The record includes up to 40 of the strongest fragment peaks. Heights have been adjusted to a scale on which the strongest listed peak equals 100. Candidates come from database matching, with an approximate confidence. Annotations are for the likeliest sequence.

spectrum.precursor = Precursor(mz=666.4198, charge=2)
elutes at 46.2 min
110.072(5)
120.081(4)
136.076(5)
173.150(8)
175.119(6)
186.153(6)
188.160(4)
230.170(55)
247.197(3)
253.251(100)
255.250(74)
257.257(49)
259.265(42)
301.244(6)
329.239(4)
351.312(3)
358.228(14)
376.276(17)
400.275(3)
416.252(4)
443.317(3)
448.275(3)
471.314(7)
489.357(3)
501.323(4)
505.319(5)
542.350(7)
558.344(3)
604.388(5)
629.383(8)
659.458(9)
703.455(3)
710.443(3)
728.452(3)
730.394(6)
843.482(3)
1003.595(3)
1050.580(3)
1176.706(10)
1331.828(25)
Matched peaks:
m/z 376.276: y1+
m/z 505.319: y2+
m/z 604.388: y3+
m/z 703.455: y4+
m/z 358.228: b1+
m/z 471.314: b2+
m/z 542.350: b3+
m/z 629.383: b4+
m/z 728.452: b5+
m/z 710.443: b5-H2O+
m/z 443.317: a2+
m/z 1331.828: parent+
m/z 230.170: intact tag
Proposed peptide: [+229.1629]-QLASVVEK[+229.1629]
Certainty: highly likely, 90%
Mods: a TMT 6/10/11-plex tag on the N-terminus and a TMT 6/10/11-plex tag on K8
Calculated monoisotopic mass: 1330.8226 Da
Share of listed intensity explained: 30%
Bond coverage: 7 of 7
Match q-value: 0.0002
Protein match: Enoyl reductase (ER) domain-containing protein (KIW84_073183, A0A9D4VQ77)
Residues: 45-52
Taxon: Pisum sativum

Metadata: Derived from Lathyrus oleraceus subsp. oleraceus. Recorded for this sample: material: seed protein isolate. enzyme=trypsin. Acquisition instrument: Q Exactive.